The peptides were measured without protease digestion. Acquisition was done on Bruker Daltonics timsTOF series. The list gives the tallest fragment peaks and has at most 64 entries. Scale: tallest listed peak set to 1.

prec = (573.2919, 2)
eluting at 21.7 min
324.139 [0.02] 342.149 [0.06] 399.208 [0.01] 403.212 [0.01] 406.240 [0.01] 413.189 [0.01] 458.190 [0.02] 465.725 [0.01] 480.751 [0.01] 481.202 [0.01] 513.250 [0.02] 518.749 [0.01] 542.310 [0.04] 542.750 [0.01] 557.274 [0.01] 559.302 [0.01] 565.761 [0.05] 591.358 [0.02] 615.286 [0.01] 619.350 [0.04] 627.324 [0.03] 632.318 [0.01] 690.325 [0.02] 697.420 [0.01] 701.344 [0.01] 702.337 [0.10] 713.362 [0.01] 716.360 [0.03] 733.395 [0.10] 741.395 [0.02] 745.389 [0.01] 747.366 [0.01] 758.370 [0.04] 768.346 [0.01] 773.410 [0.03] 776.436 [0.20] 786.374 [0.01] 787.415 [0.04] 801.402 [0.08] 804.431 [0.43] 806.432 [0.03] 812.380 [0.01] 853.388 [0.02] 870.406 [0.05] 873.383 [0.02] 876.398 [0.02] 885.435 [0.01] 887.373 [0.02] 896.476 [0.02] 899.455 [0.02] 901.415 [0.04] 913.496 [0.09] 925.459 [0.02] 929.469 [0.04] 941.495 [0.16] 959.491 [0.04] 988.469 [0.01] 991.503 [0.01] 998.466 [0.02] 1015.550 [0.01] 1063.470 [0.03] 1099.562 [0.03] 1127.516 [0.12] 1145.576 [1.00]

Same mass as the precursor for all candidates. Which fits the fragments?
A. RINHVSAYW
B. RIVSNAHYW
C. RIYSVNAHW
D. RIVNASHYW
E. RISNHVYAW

Answer: C
Ion matches (b and y): 2 for A, 3 for B, 7 for C, 2 for D and 2 for E.

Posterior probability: 0.99
Peaks accounted for: 324.139 [y2-H2O] | 342.149 [y2] | 413.189 [y3] | 591.358 [a5] | 619.350 [b5] | 716.360 [b6-NH3] | 733.395 [b6] | 776.436 [a7] | 787.415 [b7-NH3] | 804.431 [b7] | 876.398 [y7] | 913.496 [a8] | 941.495 [b8] | 1145.576 [precursor]